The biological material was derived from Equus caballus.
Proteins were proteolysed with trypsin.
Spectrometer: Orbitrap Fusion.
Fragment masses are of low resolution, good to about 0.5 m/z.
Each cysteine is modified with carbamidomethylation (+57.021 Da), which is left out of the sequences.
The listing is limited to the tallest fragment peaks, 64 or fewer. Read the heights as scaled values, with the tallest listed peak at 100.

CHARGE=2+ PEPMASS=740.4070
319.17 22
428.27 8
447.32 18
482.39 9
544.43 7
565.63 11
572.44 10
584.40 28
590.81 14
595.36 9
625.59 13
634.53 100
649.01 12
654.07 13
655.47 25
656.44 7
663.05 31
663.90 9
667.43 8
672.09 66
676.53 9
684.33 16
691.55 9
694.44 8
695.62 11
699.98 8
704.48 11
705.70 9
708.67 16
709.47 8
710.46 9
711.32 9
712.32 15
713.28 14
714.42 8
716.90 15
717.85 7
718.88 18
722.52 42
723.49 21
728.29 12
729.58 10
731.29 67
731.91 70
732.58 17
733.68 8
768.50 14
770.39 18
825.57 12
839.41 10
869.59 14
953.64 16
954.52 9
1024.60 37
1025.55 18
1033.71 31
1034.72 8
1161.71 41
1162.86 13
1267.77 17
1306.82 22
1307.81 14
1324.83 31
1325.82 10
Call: LVSGVANALAHKYH (99%)
Chemical formula: C67H106N20O18
Calculated mass: 1478.7994 Da
Precursor mass error: +0.0 ppm
Measured neutral mass: 1478.799 Da
Residues the ladder does not order: L1-V2, S3-V5
Interpreted peaks: 319.17 = y2, 447.32 = y3, 584.40 = y4, 655.47 = y5, 768.50 = y6, 839.41 = y7, 953.64 = y8, 1024.60 = y9, 1267.77 = y12, 634.53 = y12++, 825.57 = b9, 1033.71 = b11, 1161.71 = b12, 1324.83 = b13, 663.05 = b13++, 694.44 = b8-H2O, 1306.82 = b13-H2O, 731.29 = parent-H2O++, 656.44 = y5 isotope, 954.52 = y8 isotope, 1025.55 = y9 isotope, 1034.72 = b11 isotope, 1162.86 = b12 isotope, 1325.82 = b13 isotope